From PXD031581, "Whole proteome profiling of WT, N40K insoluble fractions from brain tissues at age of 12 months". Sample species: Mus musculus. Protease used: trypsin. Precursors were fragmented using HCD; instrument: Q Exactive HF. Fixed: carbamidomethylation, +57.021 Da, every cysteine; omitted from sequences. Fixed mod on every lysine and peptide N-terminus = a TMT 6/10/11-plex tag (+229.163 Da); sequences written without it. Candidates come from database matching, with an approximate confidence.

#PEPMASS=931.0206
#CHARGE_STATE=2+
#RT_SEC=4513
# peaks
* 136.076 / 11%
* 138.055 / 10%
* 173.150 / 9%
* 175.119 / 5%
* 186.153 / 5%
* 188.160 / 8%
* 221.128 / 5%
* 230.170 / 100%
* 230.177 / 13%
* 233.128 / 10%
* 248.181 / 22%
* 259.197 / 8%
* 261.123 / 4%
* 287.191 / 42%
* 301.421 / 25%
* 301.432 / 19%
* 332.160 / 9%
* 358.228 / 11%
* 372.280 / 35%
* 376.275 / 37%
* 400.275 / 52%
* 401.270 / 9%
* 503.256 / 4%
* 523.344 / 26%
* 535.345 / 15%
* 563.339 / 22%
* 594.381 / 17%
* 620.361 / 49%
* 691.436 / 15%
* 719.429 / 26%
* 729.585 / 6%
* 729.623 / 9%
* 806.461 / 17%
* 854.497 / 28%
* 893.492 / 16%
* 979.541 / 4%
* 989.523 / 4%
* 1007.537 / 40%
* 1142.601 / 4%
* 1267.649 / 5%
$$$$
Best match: GLYGVSSNPYAFK
Certainty: 99%
Mods: only the fixed ones
Formula: C82[13C]8H135N17[15N]2O23
Calculated mass: 1860.0187 Da
Matched intensity: 79%
Backbone bonds with an ion: 11 of 12
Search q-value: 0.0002
Taxon: Mus musculus
Neutral mass: 1860.027 Da
Identified fragments:
  136.076 immonium Y
  230.170 intact tag
  233.128 int. PY-CO
  259.197 a1
  261.123 int. PY
  287.191 b1
  332.160 int. PYA
  372.280 a2
  376.275 y1
  400.275 b2
  523.344 y2
  535.345 a3
  563.339 b3
  594.381 y3
  620.361 b4
  691.436 a5
  719.429 b5
  806.461 b6
  854.497 y5
  893.492 b7
  979.541 a8
  989.523 b8-H2O
  1007.537 b8
  1142.601 y8
  1267.649 b10